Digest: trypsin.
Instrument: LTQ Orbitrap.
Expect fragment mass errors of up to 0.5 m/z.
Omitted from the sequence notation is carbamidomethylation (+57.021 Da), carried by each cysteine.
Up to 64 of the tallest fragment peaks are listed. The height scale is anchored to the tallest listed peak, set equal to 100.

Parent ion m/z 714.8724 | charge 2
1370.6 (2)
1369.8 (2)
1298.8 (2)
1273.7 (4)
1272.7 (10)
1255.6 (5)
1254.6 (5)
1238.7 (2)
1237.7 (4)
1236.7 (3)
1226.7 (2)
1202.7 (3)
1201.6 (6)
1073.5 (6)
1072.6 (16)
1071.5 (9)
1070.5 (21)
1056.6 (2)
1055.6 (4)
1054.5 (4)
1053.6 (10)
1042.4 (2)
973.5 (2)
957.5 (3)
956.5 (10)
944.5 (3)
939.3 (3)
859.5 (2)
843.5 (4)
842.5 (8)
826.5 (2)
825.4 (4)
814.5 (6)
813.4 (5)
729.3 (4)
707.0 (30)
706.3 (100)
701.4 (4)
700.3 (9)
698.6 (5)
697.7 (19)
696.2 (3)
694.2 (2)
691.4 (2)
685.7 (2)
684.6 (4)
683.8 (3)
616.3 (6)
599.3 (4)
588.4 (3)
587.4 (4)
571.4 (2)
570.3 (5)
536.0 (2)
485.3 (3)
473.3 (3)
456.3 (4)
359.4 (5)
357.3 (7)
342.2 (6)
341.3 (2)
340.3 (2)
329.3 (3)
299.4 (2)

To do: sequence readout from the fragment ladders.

Charge 2+ and m/z 714.8724 put the neutral mass of the precursor at 1427.730 Da.

y fragments, read from the C-terminus, starting with one water and one proton (19.018):
y(n) 473.3: +454.3 = residues not identified by this step
y(n) 587.4: +114.1 = N
y(n) 700.3: +112.9 = L/I
y(n) 813.4: +113.1 = L/I
y(n) 944.5: +131.1 = M
y(n) 1072.6: +128.1 = K/Q
y(n) 1201.6: +129.0 = E
y(n) 1272.7: +71.1 = A
Going from the last y ion to the whole peptide (MH+): 156.0 = R

Series: b; read from: N-terminus; start: a proton (1.007):
b(n) 357.3: +356.3 = residues not identified by this step
b(n) 485.3: +128.0 = K/Q
b(n) 616.3: +131.0 = M
b(n) 729.3: +113.0 = L/I
b(n) 842.5: +113.2 = L/I
b(n) 956.5: +114.0 = N
b(n) 1070.5: +114.0 = N
Taking water and the last b ion from MH+ leaves 340.2 = residues not identified by this step

Partial sequence: RAE(K/Q)MLLNN[gap 340.2]. L stands for leucine or isoleucine, which have the same mass.

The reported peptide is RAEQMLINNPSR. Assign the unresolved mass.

PSR accounts for the 340.2 gap (calc. 340.186).
Its calculated mass is 1427.730 Da, and the precursor gives 1427.730.

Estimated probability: 99%
Ions assigned: b9 at 1070.5 | y9 at 1072.6 | b9-NH3 at 1053.6 | y11 at 1272.7 | b8 at 956.5 | b9 13C at 1071.5 | y6 at 700.3 | b7 at 842.5 | b3 at 357.3 | y9 13C at 1073.5 | y10 at 1201.6 | b5 at 616.3 | a7 at 814.5 | y11-NH3 at 1255.6 | y7 at 813.4 | y5-NH3 at 570.3 | y4-NH3 at 456.3 | b6 at 729.3 | b11-NH3 at 1237.7 | y5 at 587.4 | y11 13C at 1273.7 | b7 13C at 843.5 | b5-NH3 at 599.3 | b7-NH3 at 825.4 | b8 13C at 957.5 | b11-H2O at 1236.7 | y4 at 473.3 | y8 at 944.5 | a3 at 329.3 | y10 13C at 1202.7 | b4 at 485.3 | b7-NH3 13C at 826.5 | b11-NH3 13C at 1238.7 | y5-NH3 13C at 571.4